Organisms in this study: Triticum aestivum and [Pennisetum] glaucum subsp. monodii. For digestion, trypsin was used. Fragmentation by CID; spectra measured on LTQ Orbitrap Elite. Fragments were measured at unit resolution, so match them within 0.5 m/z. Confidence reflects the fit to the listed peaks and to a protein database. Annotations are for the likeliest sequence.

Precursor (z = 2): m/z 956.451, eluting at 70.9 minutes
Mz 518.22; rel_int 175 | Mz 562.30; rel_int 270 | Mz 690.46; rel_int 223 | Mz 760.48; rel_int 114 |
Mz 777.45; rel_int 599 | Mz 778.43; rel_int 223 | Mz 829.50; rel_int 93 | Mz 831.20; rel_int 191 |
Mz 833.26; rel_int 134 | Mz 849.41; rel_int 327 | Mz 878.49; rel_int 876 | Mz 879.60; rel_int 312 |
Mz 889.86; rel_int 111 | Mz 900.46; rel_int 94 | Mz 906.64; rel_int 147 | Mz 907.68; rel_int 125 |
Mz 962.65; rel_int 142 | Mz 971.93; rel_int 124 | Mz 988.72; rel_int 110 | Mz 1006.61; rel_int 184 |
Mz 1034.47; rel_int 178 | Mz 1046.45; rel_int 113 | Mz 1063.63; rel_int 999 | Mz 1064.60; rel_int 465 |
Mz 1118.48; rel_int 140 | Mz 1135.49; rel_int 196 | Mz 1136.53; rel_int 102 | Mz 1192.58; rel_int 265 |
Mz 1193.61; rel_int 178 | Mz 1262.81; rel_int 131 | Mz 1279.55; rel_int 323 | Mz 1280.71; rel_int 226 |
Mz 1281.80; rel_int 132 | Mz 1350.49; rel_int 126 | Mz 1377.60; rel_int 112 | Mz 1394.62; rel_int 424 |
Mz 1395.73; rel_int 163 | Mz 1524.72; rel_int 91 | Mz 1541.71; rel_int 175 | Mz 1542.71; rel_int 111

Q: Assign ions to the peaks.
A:
ion	m/z
b5	518.22
y5	562.30
y6	690.46
y7-NH3	760.48
y7	777.45
y7 13C	778.43
b8	849.41
y8	878.49
y8 13C	879.60
y9	1006.61
b10	1034.47
y10-NH3	1046.45
y10	1063.63
y10 13C	1064.60
b11-NH3	1118.48
b11	1135.49
b11 13C	1136.53
y11	1192.58
y11 13C	1193.61
y12	1279.55
y12 13C	1280.71
b13	1350.49
y13-NH3	1377.60
y13	1394.62
y13 13C	1395.73
y14-NH3	1524.72
y14	1541.71
y14 13C	1542.71

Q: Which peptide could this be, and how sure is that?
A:
- AADLFDSEGQTSQSNTIK, secure

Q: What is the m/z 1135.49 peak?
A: The ion b11 accounts for m/z 1135.49: the first 11 residues (AADLFDSEGQT), charge 1+.

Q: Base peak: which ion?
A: The ion observed at m/z 1063.63 is y10. It represents the last 10 residues (GQTSQSNTIK), charge 1+.